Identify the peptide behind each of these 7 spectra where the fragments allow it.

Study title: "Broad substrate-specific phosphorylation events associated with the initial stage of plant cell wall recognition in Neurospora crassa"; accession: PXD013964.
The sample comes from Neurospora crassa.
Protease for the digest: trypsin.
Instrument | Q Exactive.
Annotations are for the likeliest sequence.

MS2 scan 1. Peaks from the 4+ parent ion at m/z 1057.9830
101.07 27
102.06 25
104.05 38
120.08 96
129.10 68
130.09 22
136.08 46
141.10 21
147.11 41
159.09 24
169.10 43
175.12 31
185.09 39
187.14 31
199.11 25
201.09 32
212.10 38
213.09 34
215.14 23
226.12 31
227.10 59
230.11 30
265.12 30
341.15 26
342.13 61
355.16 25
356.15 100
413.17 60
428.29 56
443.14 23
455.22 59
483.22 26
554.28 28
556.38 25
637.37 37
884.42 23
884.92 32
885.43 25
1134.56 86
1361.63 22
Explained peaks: a1 101.07, immonium E 102.06, immonium Y 136.08, immonium W 159.09, y1 175.12, b2-18 212.10, b2-17 213.09, b2 230.11, b3-18 341.15, b3-17 342.13, b4-17 413.17, b5-18 483.22, y12^2 637.37, y21-18^2 1134.56
Assignment: QTEAAPSALEAY[Phospho]EQKEDPPAWEDSDDERLTVSLAAASR selected as M+2 [0.25] / QTEAAPSALEAYEQKEDPPAWEDS[Phospho]DDERLTVSLAAASR selected as M+2 [0.20] / QTEAAPS[Phospho]ALEAYEQKEDPPAWEDSDDERLTVSLAAASR selected as M+2 [0.05] / another sequence or form [0.50]
The doubt is over which residue is modified.

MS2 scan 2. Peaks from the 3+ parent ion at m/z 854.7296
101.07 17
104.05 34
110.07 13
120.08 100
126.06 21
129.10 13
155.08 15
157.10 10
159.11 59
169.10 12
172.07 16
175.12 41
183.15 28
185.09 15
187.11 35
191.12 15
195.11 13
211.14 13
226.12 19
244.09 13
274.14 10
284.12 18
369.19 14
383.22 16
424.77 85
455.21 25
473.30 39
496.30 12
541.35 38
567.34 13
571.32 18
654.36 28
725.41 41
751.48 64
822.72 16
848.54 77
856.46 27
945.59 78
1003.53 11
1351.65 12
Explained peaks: immonium Q 101.07, immonium M 104.05, immonium H 110.07, immonium F 120.08, int SP-28 157.10, a2 159.11, b2-18 169.10, y1 175.12, int PI-28 183.15, int SP 185.09, b2 187.11, int PI 211.14, b3 274.14, y3 383.22, y4 496.30, y5 567.34, y6 654.36, y7 725.41, y8 856.46, y9 1003.53, y13 1351.65
Assignment: SVSPSTFQS[Phospho]PISSSSFMASALAHR [0.50] / SVSPS[Phospho]TFQSPISSSSFMASALAHR [0.15] / SVSPST[Phospho]FQSPISSSSFMASALAHR [0.05] / another sequence or form [0.30]
The doubt is over which residue is modified.

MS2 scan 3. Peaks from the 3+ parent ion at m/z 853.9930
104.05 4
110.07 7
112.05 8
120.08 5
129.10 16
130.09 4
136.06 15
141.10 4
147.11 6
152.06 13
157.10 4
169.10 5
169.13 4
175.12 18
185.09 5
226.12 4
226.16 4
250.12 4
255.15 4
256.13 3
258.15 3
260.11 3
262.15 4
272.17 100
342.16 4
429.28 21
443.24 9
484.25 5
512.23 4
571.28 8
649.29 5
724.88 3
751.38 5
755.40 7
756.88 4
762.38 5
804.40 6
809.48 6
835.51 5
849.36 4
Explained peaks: immonium H 110.07, immonium F 120.08, int PA-28 141.10, int SP-28 157.10, int PA 169.10, y1 175.12, int SP 185.09, y2-17 255.15, y2 272.17, b3 342.16, y4 484.25, b5-18 512.23, y5 571.28
Assignment: GFHSTPAASGDEDS[Phospho]DC[Carbamidomethyl]C[Carbamidomethyl]LSPDPR selected as M+2 [0.20] / GFHST[Phospho]PAASGDEDSDC[Carbamidomethyl]C[Carbamidomethyl]LSPDPR selected as M+2 [0.15] / GFHS[Phospho]TPAASGDEDSDC[Carbamidomethyl]C[Carbamidomethyl]LSPDPR selected as M+2 [0.10] / GFHSTPAAS[Phospho]GDEDSDC[Carbamidomethyl]C[Carbamidomethyl]LSPDPR selected as M+2 [0.05] / another sequence or form [0.50]
The doubt is over which residue is modified.

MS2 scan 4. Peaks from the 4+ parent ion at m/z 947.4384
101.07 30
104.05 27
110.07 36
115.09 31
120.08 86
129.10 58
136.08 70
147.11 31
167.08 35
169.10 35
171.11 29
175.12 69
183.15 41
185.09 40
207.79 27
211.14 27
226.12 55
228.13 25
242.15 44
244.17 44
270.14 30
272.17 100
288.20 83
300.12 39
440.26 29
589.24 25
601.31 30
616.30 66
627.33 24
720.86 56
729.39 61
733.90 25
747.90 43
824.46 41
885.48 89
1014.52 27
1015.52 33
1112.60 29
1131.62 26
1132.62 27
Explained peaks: immonium Q 101.07, immonium M 104.05, immonium F 120.08, immonium Y 136.08, y1 175.12, a2 185.09, int GLG 228.13, int AGL 242.15, y2 272.17, int PSD 300.12, y5 616.30, y6 729.39, y8 885.48, y10 1112.60
Assignment: N[Deamidated]PS[Phospho]PLSTPQMTPSDYGAGLGQPSYFNLGVLSQEPR [0.15] / NPS[Phospho]PLSTPQMTPSDYGAGLGQ[Deamidated]PSYFNLGVLSQEPR [0.10] / NPS[Phospho]PLSTPQ[Deamidated]MTPSDYGAGLGQPSYFNLGVLSQEPR [0.10] / NPS[Phospho]PLSTPQMTPSDYGAGLGQPSYFNLGVLSQEPR selected as M+1 [0.10] / another sequence or form [0.55]
The extra dalton could be deamidation or an isotope peak.

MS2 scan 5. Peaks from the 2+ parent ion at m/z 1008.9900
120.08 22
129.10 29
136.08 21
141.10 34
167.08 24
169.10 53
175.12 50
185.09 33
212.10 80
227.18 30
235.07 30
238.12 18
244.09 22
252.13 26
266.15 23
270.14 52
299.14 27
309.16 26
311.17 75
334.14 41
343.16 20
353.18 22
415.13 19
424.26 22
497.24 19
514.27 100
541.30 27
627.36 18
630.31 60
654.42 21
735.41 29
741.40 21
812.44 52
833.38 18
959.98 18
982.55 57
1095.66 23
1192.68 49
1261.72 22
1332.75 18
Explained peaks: a2 141.10, b2 169.10, y1 175.12, int PN 212.10, b3-18 252.13, b3 270.14, b4-18 353.18, y4-17 497.24, y4 514.27, y5 627.36, y6 741.40, y7 812.44, y9 982.55, y11 1192.68, y13-98 1332.75
Assignment: PATTESAS[Phospho]PIGIANLPNQR [0.95]

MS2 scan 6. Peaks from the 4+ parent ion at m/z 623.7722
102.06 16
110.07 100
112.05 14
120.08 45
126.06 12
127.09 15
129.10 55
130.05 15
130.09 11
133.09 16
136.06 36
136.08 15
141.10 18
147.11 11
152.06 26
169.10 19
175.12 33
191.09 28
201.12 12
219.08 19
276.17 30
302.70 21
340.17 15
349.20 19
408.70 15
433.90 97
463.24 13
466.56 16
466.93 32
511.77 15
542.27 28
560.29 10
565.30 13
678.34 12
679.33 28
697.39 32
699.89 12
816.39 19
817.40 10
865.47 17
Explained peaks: immonium E 102.06, immonium H 110.07, y1 175.12, a2 191.09, b2 219.08, y2 276.17, y5^2 340.17, y6^2 408.70, y4 542.27, y9^2 565.30, y11^2 678.34, y5 679.33, y6 816.39
Assignment: M[Oxidation]ANIGRS[Phospho]ET[Phospho]PETIVHHHETR selected as M+1 [0.85] / another sequence or form [0.15]

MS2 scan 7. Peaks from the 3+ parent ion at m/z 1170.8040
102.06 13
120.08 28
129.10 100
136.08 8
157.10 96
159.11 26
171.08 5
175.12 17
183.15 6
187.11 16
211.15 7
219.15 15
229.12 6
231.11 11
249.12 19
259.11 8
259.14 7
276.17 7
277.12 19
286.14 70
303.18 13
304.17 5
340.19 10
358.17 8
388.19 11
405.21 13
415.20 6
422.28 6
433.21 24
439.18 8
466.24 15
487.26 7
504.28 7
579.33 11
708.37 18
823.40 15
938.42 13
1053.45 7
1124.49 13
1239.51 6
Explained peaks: immonium E 102.06, immonium F 120.08, a2 129.10, immonium Y 136.08, b2 157.10, y1 175.12, int VE 229.12, int EF-28 249.12, int EF-18 259.11, int FK 276.17, int EF 277.12, b3 286.14, y2 303.18, int FVG 304.17, a4 405.21, b4-18 415.20, b4 433.21, y3 466.24, y4 579.33, y5 708.37, y6 823.40, y7 938.42, y8 1053.45, y9 1124.49, y10 1239.51
Assignment: GVEFVGGGTS[Phospho]NGYNFKDEDDTDADDDELYQR selected as M+2 [0.35] / GVEFVGGGTSNGYNFKDEDDT[Phospho]DADDDELYQR selected as M+2 [0.25] / GVEFVGGGT[Phospho]SNGYNFKDEDDTDADDDELYQR selected as M+2 [0.20] / GVEFVGGGTSNGY[Phospho]NFKDEDDTDADDDELYQR selected as M+2 [0.05] / another sequence or form [0.15]
The doubt is over which residue is modified.